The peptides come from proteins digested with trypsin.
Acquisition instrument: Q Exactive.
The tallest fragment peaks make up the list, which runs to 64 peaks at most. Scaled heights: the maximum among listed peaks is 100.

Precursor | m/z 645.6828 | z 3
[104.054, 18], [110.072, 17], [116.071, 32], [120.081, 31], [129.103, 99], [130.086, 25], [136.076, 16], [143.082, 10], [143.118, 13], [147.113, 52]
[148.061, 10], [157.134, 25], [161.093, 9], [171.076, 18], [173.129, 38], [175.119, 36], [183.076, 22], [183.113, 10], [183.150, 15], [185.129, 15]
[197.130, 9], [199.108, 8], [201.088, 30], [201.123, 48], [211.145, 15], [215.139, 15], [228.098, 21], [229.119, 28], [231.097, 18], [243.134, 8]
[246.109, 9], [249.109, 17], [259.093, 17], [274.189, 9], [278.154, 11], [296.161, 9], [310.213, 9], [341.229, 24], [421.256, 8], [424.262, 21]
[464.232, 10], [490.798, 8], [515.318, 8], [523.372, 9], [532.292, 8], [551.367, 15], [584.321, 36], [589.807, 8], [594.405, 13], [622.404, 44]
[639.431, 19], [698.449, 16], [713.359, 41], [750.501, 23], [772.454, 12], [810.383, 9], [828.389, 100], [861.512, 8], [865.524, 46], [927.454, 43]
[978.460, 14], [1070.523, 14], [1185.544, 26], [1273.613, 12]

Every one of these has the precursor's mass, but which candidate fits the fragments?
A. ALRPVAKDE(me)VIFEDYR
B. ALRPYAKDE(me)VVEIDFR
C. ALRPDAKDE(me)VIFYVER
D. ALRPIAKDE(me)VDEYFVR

D fits best. Looking at matched b and y ions, we get 3 for A, 3 for B, 4 for C and 16 for D.

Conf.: fairly high
Assignments:
120.081  immonium F
136.076  immonium Y
157.134  a2
175.119  y1
183.150  int. PI-CO
185.129  b2
211.145  int. PI
215.139  int. E(me)V-CO
231.097  int. DE(me)-CO
243.134  int. E(me)V
259.093  int. DE(me)
274.189  y2
341.229  b3
421.256  y3
424.262  b8-H2O²⁺
464.232  y7²⁺
523.372  a5
551.367  b5
584.321  y4
622.404  b6
713.359  y5
750.501  b7
810.383  y6-H2O
828.389  y6
865.524  b8
927.454  y7
1070.523  y8
1185.544  y9